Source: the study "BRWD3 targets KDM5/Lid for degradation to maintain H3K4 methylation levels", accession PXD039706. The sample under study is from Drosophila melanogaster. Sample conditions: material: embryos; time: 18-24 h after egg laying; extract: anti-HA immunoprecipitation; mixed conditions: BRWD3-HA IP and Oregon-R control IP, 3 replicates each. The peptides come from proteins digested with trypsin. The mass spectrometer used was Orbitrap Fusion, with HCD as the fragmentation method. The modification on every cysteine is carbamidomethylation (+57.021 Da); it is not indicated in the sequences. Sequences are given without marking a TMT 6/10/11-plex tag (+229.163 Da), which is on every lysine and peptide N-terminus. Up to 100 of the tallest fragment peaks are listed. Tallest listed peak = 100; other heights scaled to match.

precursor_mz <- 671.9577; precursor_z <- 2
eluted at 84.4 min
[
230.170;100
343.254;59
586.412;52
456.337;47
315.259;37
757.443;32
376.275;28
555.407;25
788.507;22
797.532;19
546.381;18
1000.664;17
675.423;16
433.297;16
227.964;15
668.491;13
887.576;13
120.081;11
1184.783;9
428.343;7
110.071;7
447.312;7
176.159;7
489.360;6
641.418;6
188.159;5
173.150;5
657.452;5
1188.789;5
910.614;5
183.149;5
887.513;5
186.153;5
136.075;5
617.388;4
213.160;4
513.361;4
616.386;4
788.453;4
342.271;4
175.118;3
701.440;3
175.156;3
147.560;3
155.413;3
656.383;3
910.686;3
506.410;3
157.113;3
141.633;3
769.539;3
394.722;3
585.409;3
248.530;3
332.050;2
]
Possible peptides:
- ILVLELGK (99%)
Formula: C58[13C]8H117N11[15N]2O15
Calculated monoisotopic mass: 1341.9001 Da
Precursor error: +0.5 ppm
Matched intensity: 64%
Bond coverage: 7 of 7
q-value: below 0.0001
Precursor neutral mass: 1341.901 Da
Peak assignments: LV internal = 213.160 | whole tag = 230.170 | a1+ = 315.259 | b1+ = 343.254 | y1+ = 376.275 | a2+ = 428.343 | y2+ = 433.297 | b2+ = 456.337 | y3+ = 546.381 | b3+ = 555.407 | b4+ = 668.491 | y4+ = 675.423 | a5+ = 769.539 | y5+ = 788.507 | b5+ = 797.532 | y6+ = 887.576 | b6+ = 910.614 | y7+ = 1000.664